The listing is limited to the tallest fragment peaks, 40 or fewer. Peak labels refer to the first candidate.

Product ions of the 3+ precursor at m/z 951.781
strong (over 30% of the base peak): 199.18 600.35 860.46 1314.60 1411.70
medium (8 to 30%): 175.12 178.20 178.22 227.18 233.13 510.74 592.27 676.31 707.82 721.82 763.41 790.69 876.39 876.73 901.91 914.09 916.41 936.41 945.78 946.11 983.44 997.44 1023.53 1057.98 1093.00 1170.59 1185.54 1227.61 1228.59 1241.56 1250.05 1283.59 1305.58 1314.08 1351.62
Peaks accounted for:
  860.46 y7
  1411.70 y12
  199.18 a2
  600.35 y5
  1250.05 y21++
  876.73 y22+++ M+1
  1023.53 y8
  1185.54 y20++
  946.11 p-NH3+++
  1314.08 y22++
  1227.61 y10
  1093.00 y18++
  227.18 b2
  1170.59 y9
  914.09 y23+++
  876.39 y22+++
  945.78 p-H2O+++
  1305.58 y22-NH3++
  175.12 y1
  1241.56 y21-NH3++
  763.41 y6
Best candidate: LLQEGQALEYVC(cam)PSGFYPYPVQTR, carrying a potassium ion in place of a proton (+37.956 Da) at an undetermined site (fairly high)
Measured neutral mass: 2852.321 Da

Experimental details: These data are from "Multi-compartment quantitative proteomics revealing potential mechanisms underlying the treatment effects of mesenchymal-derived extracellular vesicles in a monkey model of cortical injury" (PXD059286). Species of origin: Macaca mulatta. Experimental condition: material: depleted plasma; health: cortical injury of primary motor cortex; time: 14 days after injury (before second infusion). Digestion enzyme: trypsin. Instrument and fragmentation method: Orbitrap Fusion Lumos, HCD.